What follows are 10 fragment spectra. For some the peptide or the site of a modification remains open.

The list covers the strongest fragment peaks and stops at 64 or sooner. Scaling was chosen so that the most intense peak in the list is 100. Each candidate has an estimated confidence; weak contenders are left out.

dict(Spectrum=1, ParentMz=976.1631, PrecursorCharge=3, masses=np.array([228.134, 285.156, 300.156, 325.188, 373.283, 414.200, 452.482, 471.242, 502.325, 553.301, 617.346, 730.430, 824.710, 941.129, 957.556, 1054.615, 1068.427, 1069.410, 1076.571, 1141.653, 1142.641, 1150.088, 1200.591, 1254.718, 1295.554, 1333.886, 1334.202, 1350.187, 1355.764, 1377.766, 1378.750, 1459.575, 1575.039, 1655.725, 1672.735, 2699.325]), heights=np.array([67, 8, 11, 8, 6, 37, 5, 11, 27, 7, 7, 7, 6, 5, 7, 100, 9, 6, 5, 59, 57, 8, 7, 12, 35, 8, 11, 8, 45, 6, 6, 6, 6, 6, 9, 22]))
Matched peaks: 228.134 [b2]; 285.156 [b3]; 300.156 [int IGE]; 325.188 [int PNL]; 373.283 [y3]; 414.200 [b4]; 471.242 [int LLDE]; 502.325 [y4]; 553.301 [int PNLLD]; 617.346 [y5]; 730.430 [y6]; 957.556 [y8]; 1054.615 [y9]; 1076.571 [y19-H2O(2+)]; 1141.653 [y10]; 1150.088 [y20(2+)]; 1200.591 [y21(2+)]; 1254.718 [y11]; 1295.554 [b12]; 1350.187 [y24(2+)]; 1355.764 [y12]; 1655.725 [b15-NH3]; 1672.735 [b15]; 2699.325 [y24]
Sequences that fit:
  NIGEITELAGC[Carbamidomethyl]DYLTISPNLLDELLK and a sodium ion in place of a proton (+21.982 Da), position not fixed by the fragments, probable, 90%

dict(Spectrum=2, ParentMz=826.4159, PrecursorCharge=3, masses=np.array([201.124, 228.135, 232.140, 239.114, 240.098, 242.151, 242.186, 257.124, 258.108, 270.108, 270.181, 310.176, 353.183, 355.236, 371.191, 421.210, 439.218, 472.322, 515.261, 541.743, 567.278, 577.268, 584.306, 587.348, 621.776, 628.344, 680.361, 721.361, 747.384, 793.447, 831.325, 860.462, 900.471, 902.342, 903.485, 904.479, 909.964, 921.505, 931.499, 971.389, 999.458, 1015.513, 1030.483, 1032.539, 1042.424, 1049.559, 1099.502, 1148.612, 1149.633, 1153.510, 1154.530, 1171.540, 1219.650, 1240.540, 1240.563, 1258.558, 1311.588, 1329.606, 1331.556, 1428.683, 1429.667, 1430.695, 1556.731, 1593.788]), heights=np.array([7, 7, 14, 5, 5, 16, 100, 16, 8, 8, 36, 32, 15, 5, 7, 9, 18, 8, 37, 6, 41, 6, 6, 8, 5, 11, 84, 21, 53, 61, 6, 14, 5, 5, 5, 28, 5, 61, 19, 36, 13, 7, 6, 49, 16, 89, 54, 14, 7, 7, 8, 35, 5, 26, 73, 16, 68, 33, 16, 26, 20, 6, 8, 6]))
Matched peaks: 228.135 [int VQ]; 240.098 [int QE-H2O]; 242.151 [int QI]; 242.186 [a2]; 257.124 [int QQ]; 258.108 [int QE]; 270.181 [b2]; 310.176 [y2]; 353.183 [int LQE-H2O]; 355.236 [int QIL]; 371.191 [int LQE]; 421.210 [y3-H2O]; 439.218 [y3]; 541.743 [b9-H2O(2+)]; 567.278 [y4]; 577.268 [b10-H2O(2+)]; 584.306 [b5]; 680.361 [y5]; 721.361 [b6]; 793.447 [y6]; 903.485 [y7-H2O]; 904.479 [y7-NH3]; 921.505 [y7]; 999.458 [b8]; 1032.539 [y8-NH3]; 1049.559 [y8]; 1148.612 [y9]; 1153.510 [b10-H2O]; 1171.540 [b10]; 1219.650 [y10]; 1240.563 [b11-H2O]; 1258.558 [b11]; 1311.588 [b12-H2O]; 1329.606 [b12]; 1428.683 [b13]; 1556.731 [b14]; 1593.788 [y14]
Sequences that fit:
  [Carbamidomethyl]-IVGQEHYDTASAVQQILQEYK, outside chance, 30%
  IVGQEH[Carbamidomethyl]YDTASAVQQILQEYK, outside chance, 10%
  IVGQE[Carbamidomethyl]HYDTASAVQQILQEYK, outside chance, 5%
The doubt is over which residue is modified.

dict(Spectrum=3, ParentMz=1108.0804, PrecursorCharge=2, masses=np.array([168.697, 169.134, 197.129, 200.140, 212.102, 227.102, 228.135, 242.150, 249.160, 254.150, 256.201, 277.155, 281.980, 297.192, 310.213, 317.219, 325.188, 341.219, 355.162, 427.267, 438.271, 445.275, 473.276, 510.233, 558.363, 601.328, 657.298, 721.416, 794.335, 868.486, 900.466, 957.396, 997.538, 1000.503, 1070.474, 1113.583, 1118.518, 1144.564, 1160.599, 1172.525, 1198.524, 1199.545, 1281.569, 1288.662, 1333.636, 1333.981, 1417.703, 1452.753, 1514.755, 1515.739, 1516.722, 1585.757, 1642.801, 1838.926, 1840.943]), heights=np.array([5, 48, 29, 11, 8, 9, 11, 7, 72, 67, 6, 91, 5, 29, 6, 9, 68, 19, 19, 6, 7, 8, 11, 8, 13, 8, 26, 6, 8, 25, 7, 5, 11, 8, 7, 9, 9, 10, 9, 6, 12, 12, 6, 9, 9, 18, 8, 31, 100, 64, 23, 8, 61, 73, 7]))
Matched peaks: 169.134 [int VP-CO]; 197.129 [int VP]; 200.140 [y2-H2O]; 227.102 [int PE]; 228.135 [int QV]; 242.150 [int LQ]; 249.160 [a2]; 254.150 [int PVG]; 277.155 [b2]; 317.219 [y3]; 325.188 [int PVGA]; 341.219 [int LQV]; 355.162 [int PEQ]; 427.267 [y4-H2O]; 445.275 [y4]; 473.276 [b4]; 558.363 [y5]; 721.416 [y6]; 794.335 [int PEQYEF]; 868.486 [y7]; 997.538 [y8]; 1160.599 [y9]; 1288.662 [y10]; 1417.703 [y11]; 1514.755 [y12]; 1642.801 [y14]; 1838.926 [y16]
Sequences that fit:
  IYVPVGAPEQYEFYLQVAK as its M+1 isotope, secure, 99%
PTMs: none | Intensity explained: 69% | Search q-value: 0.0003

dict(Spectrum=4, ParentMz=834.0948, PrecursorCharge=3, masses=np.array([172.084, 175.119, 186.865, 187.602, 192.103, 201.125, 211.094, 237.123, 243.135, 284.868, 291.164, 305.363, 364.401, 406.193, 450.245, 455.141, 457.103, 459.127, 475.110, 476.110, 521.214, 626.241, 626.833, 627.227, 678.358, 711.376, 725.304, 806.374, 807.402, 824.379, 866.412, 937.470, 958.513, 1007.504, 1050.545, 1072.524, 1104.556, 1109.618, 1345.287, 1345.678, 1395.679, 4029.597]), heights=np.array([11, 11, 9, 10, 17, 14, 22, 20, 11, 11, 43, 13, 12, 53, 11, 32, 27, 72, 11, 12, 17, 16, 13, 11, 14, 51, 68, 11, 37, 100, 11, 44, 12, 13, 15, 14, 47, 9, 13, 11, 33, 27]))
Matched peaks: 175.119 [y1]; 450.245 [y3]; 678.358 [y5]; 711.376 [b6]; 807.402 [y6]; 1007.504 [y8]; 1104.556 [y9]; 1395.679 [b12]
Sequences that fit:
  TIRPDQPIMDLDPTVEEVFQR as its M+1 isotope, probable, 90%
PTMs: none | Intensity explained: 22% | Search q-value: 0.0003

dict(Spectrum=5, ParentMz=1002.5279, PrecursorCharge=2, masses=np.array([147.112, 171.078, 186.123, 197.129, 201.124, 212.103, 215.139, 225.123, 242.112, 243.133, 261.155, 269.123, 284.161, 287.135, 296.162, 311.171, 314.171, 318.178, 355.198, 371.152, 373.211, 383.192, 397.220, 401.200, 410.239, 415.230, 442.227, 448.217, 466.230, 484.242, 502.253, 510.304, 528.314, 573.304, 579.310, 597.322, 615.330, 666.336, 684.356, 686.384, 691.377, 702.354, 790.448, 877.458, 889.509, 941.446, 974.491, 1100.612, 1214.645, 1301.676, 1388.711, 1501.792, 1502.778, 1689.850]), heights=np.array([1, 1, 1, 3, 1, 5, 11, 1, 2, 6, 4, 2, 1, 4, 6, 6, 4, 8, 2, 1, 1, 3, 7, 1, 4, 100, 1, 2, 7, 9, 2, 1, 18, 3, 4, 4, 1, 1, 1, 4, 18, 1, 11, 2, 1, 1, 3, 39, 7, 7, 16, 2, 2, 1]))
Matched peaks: 147.112 [y1]; 186.123 [y2-H2O]; 201.124 [int LS]; 212.103 [int NP]; 215.139 [a2]; 225.123 [b2-H2O]; 243.133 [b2]; 261.155 [y3]; 269.123 [int PGGG]; 296.162 [b3-H2O]; 311.171 [int PNV]; 314.171 [b3]; 318.178 [y4]; 383.192 [b4-H2O]; 401.200 [b4]; 410.239 [int PNVV]; 415.230 [y5]; 484.242 [b5-H2O]; 502.253 [b5]; 528.314 [y6]; 573.304 [int PNVVY]; 597.322 [b6-H2O]; 615.330 [b6]; 684.356 [b7-H2O]; 686.384 [int PNVVYL]; 691.377 [y7]; 702.354 [b7]; 790.448 [y8]; 889.509 [y9]; 1100.612 [y11]; 1214.645 [y12]; 1301.676 [y13]; 1388.711 [y14]; 1501.792 [y15]; 1689.850 [y17]
Sequences that fit:
  EIASTLSSNPNVVYLPGGGK as its M+1 isotope, secure, 99%
PTMs: none | Intensity explained: 87% | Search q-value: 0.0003

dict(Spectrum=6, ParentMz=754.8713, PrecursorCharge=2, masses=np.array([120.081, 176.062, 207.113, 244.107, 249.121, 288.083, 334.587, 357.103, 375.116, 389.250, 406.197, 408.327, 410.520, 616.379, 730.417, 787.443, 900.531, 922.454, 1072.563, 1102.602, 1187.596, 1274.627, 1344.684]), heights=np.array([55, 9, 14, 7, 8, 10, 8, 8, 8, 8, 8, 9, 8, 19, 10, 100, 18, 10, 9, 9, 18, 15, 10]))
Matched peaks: 120.081 [immonium F]; 207.113 [a2]; 288.083 [int N[Deamidated]GD]; 375.116 [int SN[Deamidated]GD]; 389.250 [y3]; 616.379 [y6]; 730.417 [y7]; 787.443 [y8]; 900.531 [y9]; 1072.563 [y11]; 1187.596 [y12]; 1274.627 [y13]
Sequences that fit:
  FSSN[Deamidated]GDIGNGAVTLR, probable, 90%
PTMs: deamidation on N4 | Mass error: +0.9 ppm | Intensity explained: 75%

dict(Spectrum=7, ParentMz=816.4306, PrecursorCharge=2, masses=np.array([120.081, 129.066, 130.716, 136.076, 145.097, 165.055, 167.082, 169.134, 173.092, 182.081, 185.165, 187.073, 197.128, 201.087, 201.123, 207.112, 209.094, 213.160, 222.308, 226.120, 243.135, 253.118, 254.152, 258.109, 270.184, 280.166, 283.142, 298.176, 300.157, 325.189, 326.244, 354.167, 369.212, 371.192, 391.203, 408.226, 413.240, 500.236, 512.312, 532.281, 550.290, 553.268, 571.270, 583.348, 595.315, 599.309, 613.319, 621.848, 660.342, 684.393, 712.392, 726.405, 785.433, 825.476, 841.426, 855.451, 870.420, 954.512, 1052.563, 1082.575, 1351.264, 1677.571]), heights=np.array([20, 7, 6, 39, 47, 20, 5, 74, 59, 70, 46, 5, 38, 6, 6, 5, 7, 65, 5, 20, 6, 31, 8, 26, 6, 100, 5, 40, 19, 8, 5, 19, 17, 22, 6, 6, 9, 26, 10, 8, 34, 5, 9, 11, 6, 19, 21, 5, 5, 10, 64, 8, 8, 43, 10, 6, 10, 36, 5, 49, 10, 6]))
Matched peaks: 136.076 [immonium Y]; 145.097 [int TA-CO]; 169.134 [int PV-CO]; 173.092 [int TA]; 182.081 [y1]; 185.165 [a2]; 187.073 [int GE]; 197.128 [int PV]; 201.087 [int EA]; 201.123 [int VT]; 213.160 [b2]; 226.120 [int QP]; 243.135 [int EI]; 253.118 [y2]; 258.109 [int EQ]; 280.166 [int PVT-H2O]; 298.176 [int PVT]; 300.157 [int LGE]; 325.189 [int QPV]; 326.244 [b3]; 354.167 [y3]; 369.212 [int PVTA]; 371.192 [int IEQ]; 413.240 [int LLGE]; 500.236 [int EIEQ]; 512.312 [b5]; 532.281 [y5-H2O]; 550.290 [y5]; 583.348 [b6]; 660.342 [y6-H2O]; 684.393 [a7]; 712.392 [b7]; 825.476 [b8]; 954.512 [b9]; 1082.575 [b10]
Sequences that fit:
  VLLGEAEIEQPVTAY, secure, 99%
PTMs: none | Mass error: +0.8 ppm | Intensity explained: 82% | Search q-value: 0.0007

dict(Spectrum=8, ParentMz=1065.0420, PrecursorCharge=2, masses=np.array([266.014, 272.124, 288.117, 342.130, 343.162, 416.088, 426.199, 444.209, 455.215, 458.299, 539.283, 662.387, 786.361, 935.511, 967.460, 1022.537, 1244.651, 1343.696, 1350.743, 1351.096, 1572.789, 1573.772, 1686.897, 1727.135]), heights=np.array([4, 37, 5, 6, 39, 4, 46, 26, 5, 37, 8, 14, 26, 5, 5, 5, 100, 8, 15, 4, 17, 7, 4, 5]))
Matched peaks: 272.124 [b2]; 288.117 [int DAT]; 342.130 [int PDE]; 343.162 [b3]; 426.199 [b4-H2O]; 444.209 [b4]; 455.215 [int PDEI]; 458.299 [y4]; 539.283 [b5-H2O]; 662.387 [y6]; 786.361 [b7]; 1244.651 [y11]; 1572.789 [y14]
Sequences that fit:
  [Carbamidomethyl]-VDATLNDVPDEIQGFPTIK, uncertain, 40%

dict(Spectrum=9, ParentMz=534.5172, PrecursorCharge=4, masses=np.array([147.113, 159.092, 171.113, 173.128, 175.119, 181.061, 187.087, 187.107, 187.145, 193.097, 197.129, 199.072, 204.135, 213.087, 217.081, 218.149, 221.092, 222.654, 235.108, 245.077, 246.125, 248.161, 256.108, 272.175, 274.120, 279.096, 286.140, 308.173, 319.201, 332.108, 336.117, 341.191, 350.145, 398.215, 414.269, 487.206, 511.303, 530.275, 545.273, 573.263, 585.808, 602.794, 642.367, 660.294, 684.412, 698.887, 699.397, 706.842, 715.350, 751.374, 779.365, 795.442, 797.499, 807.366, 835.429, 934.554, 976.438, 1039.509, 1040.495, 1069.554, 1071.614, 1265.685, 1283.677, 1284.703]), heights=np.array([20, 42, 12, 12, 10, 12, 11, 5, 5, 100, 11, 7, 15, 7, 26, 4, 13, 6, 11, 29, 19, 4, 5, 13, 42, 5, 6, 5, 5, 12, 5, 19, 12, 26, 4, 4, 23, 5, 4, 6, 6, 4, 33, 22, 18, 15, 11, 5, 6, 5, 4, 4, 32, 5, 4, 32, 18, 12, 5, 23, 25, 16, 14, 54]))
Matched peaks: 147.113 [y1]; 159.092 [immonium W]; 193.097 [a2]; 218.149 [y2]; 221.092 [b2]; 332.108 [int DES]; 336.117 [b3]; 350.145 [int PDH]; 414.269 [y4]; 487.206 [int PDHH]; 684.412 [y6]; 698.887 [y12(2+)]; 797.499 [y7]; 934.554 [y8]; 1071.614 [y9]; 1265.685 [y11-H2O]
Sequences that fit:
  GYDESWIPDHHINRPVAK as its M+1 isotope, secure, 99%
PTMs: none | Intensity explained: 37% | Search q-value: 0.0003

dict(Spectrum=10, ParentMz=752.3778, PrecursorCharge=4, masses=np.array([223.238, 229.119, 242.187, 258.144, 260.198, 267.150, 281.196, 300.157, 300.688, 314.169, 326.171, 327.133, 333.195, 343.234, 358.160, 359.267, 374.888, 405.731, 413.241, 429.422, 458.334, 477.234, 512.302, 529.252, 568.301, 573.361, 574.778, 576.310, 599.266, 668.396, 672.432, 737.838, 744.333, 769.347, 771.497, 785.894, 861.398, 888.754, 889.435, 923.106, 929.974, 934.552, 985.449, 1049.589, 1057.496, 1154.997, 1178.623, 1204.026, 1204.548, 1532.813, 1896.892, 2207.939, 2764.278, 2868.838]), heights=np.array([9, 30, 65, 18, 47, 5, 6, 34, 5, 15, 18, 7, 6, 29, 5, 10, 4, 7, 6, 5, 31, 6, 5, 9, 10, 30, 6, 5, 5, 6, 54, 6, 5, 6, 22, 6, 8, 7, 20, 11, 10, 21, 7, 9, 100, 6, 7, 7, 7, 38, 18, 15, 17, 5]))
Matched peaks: 229.119 [int ID]; 242.187 [b2]; 258.144 [int EK]; 260.198 [y2]; 314.169 [int VVD]; 326.171 [int PID]; 343.234 [b3]; 359.267 [y3]; 413.241 [int VVDV]; 458.334 [y4]; 477.234 [int DYVV]; 573.361 [y5]; 574.778 [b10(2+)]; 599.266 [int PEKED]; 668.396 [b6]; 672.432 [y6]; 737.838 [b13(2+)]; 771.497 [y7]; 888.754 [y23(3+)]; 929.974 [y16(2+)]; 934.552 [y8]; 1049.589 [y9]; 1178.623 [y10]; 1532.813 [y13]
Sequences that fit:
  LKTPIDLEEAPNDPEKEDYVVDVVLK plus a calcium ion in place of two protons (+37.947 Da), site not determined, probable, 90%

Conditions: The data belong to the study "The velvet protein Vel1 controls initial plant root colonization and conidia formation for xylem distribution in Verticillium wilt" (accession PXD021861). Biological source: Verticillium dahliae JR2. The proteins underwent trypsin digestion. Recorded on Q Exactive HF. Processing: isotope clusters collapsed and converted to charge 1; other peaks left as measured.